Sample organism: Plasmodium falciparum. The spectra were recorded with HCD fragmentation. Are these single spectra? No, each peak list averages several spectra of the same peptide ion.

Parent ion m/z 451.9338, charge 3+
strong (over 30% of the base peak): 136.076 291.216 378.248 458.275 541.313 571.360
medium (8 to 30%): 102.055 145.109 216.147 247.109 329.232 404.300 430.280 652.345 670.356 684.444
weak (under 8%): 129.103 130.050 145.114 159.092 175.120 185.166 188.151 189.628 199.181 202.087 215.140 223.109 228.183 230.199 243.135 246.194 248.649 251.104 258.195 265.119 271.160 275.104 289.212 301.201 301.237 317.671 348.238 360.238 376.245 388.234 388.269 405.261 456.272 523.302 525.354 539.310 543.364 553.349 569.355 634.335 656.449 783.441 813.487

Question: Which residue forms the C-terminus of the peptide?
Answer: Residue: lysine (K).

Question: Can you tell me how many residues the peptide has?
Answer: 9 residues in total.

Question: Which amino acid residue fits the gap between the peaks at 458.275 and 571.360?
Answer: For a gap of 113.085, the match is leucine or isoleucine (L/I), with residue mass 113.084.

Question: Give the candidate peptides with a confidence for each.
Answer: [iTRAQ4plex]-ALEILEYSK[iTRAQ4plex] 99%

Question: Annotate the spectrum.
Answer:
m/z 102.055: immonium E
m/z 136.076: immonium Y
m/z 145.109: tag ion
m/z 188.151: a1
m/z 189.628: y2++
m/z 215.140: internal LE-CO
m/z 216.147: b1
m/z 223.109: internal YS-CO
m/z 243.135: internal LE
m/z 251.104: internal YS
m/z 271.160: y3++
m/z 291.216: y1
m/z 301.237: a2
m/z 329.232: b2
m/z 360.238: y2-H2O
m/z 378.248: y2
m/z 430.280: a3
m/z 458.275: b3
m/z 523.302: y3-H2O
m/z 541.313: y3
m/z 543.364: a4
m/z 553.349: b4-H2O
m/z 571.360: b4
m/z 652.345: y4-H2O
m/z 656.449: a5
m/z 670.356: y4
m/z 684.444: b5
m/z 783.441: y5
m/z 813.487: b6

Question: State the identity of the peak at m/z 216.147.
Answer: m/z 216.147 = b1; the first residue (A), charge 1+.

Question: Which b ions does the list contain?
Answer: b1, b2, b3, b4, b5 and b6.